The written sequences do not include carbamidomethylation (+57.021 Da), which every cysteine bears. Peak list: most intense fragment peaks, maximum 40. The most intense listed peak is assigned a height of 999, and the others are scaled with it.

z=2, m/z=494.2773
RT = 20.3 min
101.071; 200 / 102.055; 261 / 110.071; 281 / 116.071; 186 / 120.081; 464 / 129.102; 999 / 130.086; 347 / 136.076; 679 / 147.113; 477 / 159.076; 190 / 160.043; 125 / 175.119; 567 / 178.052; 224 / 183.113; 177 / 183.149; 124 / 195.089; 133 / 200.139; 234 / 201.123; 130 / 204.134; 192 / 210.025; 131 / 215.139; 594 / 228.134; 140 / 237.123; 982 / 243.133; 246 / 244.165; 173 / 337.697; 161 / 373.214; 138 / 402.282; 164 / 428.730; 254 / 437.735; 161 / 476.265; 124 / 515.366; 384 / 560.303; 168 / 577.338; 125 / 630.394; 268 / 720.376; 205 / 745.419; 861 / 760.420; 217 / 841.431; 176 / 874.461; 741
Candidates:
* IEDDLKVR - fairly high
Chemical formula: C42H74N12O15
Mass error: +0.4 ppm
Explained intensity: 37%
Order taken from the database: K6-V7
Labelled peaks:
101.071; 200 <unknown> / 102.055; 261 <immonium E> / 110.071; 281 <unknown> / 116.071; 186 <unknown> / 120.081; 464 <unknown> / 129.102; 999 <unknown> / 130.086; 347 <unknown> / 136.076; 679 <unknown> / 147.113; 477 <unknown> / 159.076; 190 <unknown> / 160.043; 125 <unknown> / 175.119; 567 <y1> / 178.052; 224 <unknown> / 183.113; 177 <unknown> / 183.149; 124 <unknown> / 195.089; 133 <unknown> / 200.139; 234 <unknown> / 201.123; 130 <unknown> / 204.134; 192 <unknown> / 210.025; 131 <unknown> / 215.139; 594 <a2> / 228.134; 140 <unknown> / 237.123; 982 <unknown> / 243.133; 246 <b2> / 244.165; 173 <unknown> / 337.697; 161 <unknown> / 373.214; 138 <y6^2> / 402.282; 164 <y3> / 428.730; 254 <y7-H2O^2> / 437.735; 161 <y7^2> / 476.265; 124 <unknown> / 515.366; 384 <y4> / 560.303; 168 <unknown> / 577.338; 125 <unknown> / 630.394; 268 <y5> / 720.376; 205 <unknown> / 745.419; 861 <y6> / 760.420; 217 <unknown> / 841.431; 176 <unknown> / 874.461; 741 <y7>

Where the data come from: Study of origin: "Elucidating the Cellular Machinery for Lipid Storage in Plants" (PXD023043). organism=Nicotiana benthamiana. Experimental condition: material: leaf GFP affinity capture eluate; extract: GFP-Trap pull-down, in-gel trypsin digest. Proteolysis: trypsin. Which instrument? Q Exactive.